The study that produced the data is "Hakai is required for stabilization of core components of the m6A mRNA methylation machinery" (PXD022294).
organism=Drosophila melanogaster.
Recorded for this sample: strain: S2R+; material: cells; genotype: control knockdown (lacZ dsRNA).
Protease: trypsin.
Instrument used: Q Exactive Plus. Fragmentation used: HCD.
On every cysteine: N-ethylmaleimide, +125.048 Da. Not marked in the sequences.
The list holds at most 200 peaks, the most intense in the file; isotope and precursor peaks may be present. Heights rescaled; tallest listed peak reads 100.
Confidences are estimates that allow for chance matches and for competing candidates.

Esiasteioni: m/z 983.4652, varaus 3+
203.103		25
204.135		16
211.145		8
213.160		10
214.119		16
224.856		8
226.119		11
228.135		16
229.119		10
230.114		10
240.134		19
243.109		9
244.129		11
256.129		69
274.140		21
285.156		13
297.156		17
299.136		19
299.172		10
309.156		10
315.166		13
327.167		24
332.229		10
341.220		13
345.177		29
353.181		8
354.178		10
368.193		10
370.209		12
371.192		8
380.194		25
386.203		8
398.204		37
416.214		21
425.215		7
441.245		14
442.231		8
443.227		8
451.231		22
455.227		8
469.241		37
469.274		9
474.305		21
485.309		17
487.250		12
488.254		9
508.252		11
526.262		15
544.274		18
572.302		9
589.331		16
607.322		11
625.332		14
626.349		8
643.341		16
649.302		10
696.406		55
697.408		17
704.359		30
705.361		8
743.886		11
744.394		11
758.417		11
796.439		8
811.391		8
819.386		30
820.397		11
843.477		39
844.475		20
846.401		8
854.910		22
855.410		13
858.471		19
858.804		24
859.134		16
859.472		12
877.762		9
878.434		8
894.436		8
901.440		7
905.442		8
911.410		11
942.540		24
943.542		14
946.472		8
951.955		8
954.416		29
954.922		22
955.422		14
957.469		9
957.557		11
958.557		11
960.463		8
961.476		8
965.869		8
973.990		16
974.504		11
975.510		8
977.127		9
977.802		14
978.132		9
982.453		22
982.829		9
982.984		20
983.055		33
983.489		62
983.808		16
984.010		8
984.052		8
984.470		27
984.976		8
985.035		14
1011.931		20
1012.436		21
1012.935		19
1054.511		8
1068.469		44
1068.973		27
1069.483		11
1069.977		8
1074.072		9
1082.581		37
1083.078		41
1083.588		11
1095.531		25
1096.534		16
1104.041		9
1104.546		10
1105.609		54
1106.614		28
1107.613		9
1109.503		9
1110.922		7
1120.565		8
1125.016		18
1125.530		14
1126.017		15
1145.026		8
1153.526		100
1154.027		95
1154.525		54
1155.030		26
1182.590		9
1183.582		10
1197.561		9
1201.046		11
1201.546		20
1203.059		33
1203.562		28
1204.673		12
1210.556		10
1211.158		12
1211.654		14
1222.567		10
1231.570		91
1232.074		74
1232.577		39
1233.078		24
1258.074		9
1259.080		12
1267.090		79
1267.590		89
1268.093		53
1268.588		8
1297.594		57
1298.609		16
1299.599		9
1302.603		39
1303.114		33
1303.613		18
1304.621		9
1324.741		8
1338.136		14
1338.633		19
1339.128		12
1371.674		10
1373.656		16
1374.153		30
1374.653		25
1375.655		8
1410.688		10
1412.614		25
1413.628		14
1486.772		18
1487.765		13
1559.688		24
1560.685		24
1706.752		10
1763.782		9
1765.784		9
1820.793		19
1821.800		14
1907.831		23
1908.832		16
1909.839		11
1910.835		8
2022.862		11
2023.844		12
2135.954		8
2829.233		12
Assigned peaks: 204.135 [y2] | 332.229 [y3] | 474.305 [y5] | 589.331 [y6] | 704.359 [y7] | 819.386 [y8] | 1095.531 [y10] | 1210.556 [y11] | 1297.594 [y12] | 649.302 [y12(2+)] | 1412.614 [y13] | 1559.688 [y14] | 1706.752 [y15] | 1763.782 [y16] | 1820.793 [y17] | 1907.831 [y18] | 954.416 [y18(2+)] | 2022.862 [y19] | 1011.931 [y19(2+)] | 2135.954 [y20] | 1068.469 [y20(2+)] | 1125.016 [y21(2+)] | 1153.526 [y22(2+)] | 1203.059 [y23(2+)] | 1231.570 [y24(2+)] | 1267.090 [y25(2+)] | 1302.603 [y26(2+)] | 1338.136 [y27(2+)] | 1373.656 [y28(2+)] | 203.103 [b2] | 274.140 [b3] | 345.177 [b4] | 416.214 [b5] | 487.250 [b6] | 544.274 [b7] | 643.341 [b8] | 572.302 [y6-17] | 1145.026 [y22-17(2+)] | 1222.567 [y24-18(2+)] | 1258.074 [y25-18(2+)] | 256.129 [b3-18] | 327.167 [b4-18] | 398.204 [b5-18] | 469.241 [b6-18] | 526.262 [b7-18] | 625.332 [b8-18] | 214.119 [AAA internal] | 226.119 [TAA-18 internal] | 228.135 [AGV internal] | 229.119 [LD internal] | 244.129 [TAA internal] | 285.156 [AAAA internal] | 299.172 [AAGV internal] | 315.166 [TAAA internal] | 386.203 [DAAK internal] | 705.361 [y7 13C] | 820.397 [y8 13C] | 954.922 [y18(2+) 13C] | 955.422 [y18(2+) 13C2] | 1012.436 [y19(2+) 13C] | 1012.935 [y19(2+) 13C2] | 1068.973 [y20(2+) 13C] | 1069.483 [y20(2+) 13C2] | 1069.977 [y20(2+) 13C3] | 1096.534 [y10 13C] | 1154.027 [y22(2+) 13C] | 1154.525 [y22(2+) 13C2] | 1155.030 [y22(2+) 13C3] | 1203.562 [y23(2+) 13C] | 1232.074 [y24(2+) 13C] | 1232.577 [y24(2+) 13C2] | 1233.078 [y24(2+) 13C3] | 1267.590 [y25(2+) 13C] | 1268.093 [y25(2+) 13C2] | 1268.588 [y25(2+) 13C3] | 1303.114 [y26(2+) 13C] | 1303.613 [y26(2+) 13C2] | 1338.633 [y27(2+) 13C] | 1339.128 [y27(2+) 13C2] | 1374.153 [y28(2+) 13C] | 1374.653 [y28(2+) 13C2] | 1413.628 [y13 13C] | 1560.685 [y14 13C] | 1821.800 [y17 13C] | 1908.832 [y18 13C] | 1909.839 [y18 13C2] | 1910.835 [y18 13C3]
What it could be:
* TTAAAAGVGLLDSGGFFDSDLYDDDAAKGK (very strong)
Modified residues: none
Elemental formula: C128H194N32O48
Calculated mass: 2947.3723 Da
Matched intensity: 58%
Bonds covered: 25 of 29
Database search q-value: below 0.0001
Neutral mass: 2947.374 Da